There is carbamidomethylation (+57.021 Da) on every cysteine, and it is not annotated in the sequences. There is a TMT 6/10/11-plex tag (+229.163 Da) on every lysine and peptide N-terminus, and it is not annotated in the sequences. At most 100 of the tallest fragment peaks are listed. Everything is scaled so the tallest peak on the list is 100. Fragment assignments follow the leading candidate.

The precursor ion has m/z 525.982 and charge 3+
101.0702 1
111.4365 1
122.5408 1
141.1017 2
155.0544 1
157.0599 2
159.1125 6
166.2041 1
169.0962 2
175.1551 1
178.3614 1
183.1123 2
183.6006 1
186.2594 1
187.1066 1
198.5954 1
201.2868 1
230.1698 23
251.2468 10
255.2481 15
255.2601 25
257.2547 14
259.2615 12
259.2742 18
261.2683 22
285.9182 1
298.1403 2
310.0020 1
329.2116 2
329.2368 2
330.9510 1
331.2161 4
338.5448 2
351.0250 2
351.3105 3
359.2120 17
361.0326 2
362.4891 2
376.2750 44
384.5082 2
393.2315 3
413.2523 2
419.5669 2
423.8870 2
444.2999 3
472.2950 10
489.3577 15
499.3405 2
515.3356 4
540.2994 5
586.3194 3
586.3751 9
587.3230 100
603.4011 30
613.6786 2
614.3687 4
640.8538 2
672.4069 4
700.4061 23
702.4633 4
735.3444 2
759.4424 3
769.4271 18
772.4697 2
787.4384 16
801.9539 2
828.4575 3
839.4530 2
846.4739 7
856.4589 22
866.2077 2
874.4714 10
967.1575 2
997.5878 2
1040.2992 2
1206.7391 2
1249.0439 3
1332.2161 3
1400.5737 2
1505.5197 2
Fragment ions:
y1 +K: 376.2750
y2 +L: 489.3577
y3 +N: 603.4011
y4 +V: 702.4633
b1 +E: 359.2120
b2 +I: 472.2950
b3 +D: 587.3230
b4 +L: 700.4061
b5 +S: 787.4384
b6 +S: 874.4714
y3-17: 586.3751
y5-17: 772.4697
b5-18: 769.4271
b6-18: 856.4589
a1: 331.2161
a2: 444.2999
a4: 672.4069
a5: 759.4424
a6: 846.4739
int SV-28: 159.1125
int SV-18: 169.0962
int SV: 187.1066
tag ion: 230.1698
Ranked matches: {"EIDLSSVNLK": "confident"}
Modified residues: only the fixed ones; Monoisotopic mass: 1574.9285 Da; Cleavages seen: 9 of 9; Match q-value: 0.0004; Protein: Mesencephalic astrocyte-derived neurotrophic factor homolog (MGAL_10B080209, A0A8B6DAP3); Location: 122-131; Residues the ladder does not order: none

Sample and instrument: Sample from Mytilus galloprovincialis. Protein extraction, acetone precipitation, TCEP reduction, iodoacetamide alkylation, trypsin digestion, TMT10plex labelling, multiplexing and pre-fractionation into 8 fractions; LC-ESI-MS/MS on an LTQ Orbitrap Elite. Sample details: material: oocytes; multiplexed conditions: seawater control, DMSO 1.5 M, ethylene glycol 1.5 M, each cryoprotectant with flash freezing or monitored slow freezing; fraction: 5. The protease used was trypsin. Note that the instrument was LTQ Orbitrap Elite.